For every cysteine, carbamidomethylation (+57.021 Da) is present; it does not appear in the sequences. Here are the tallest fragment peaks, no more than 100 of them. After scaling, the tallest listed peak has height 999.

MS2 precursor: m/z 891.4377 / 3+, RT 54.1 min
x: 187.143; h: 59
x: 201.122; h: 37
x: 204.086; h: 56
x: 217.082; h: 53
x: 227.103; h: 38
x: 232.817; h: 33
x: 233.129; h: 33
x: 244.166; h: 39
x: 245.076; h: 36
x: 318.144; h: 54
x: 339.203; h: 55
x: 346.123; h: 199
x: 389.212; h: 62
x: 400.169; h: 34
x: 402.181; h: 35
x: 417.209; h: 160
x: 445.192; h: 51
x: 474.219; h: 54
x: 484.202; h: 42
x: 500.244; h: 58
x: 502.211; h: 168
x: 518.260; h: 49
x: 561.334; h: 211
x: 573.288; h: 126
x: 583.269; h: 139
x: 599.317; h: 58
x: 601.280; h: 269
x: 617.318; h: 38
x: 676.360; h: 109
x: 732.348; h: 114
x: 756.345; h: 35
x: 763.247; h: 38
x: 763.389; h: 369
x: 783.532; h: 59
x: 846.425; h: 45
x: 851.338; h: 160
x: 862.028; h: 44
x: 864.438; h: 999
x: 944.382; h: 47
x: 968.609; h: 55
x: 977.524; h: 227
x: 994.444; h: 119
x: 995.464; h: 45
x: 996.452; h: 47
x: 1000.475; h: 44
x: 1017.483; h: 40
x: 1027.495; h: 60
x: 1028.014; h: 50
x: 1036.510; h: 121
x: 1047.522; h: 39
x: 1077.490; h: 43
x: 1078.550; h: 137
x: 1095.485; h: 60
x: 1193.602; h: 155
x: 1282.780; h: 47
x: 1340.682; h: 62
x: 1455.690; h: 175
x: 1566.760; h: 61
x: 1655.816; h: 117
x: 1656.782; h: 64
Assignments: none made
Best hit: no reliable match
Precursor neutral mass: 2671.291 Da

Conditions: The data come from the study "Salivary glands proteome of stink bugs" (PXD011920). Sample details: material: salivary glands (mature females); extract: soluble protein, trypsin digest. Proteolysis: trypsin. Source instrument: Q Exactive Plus.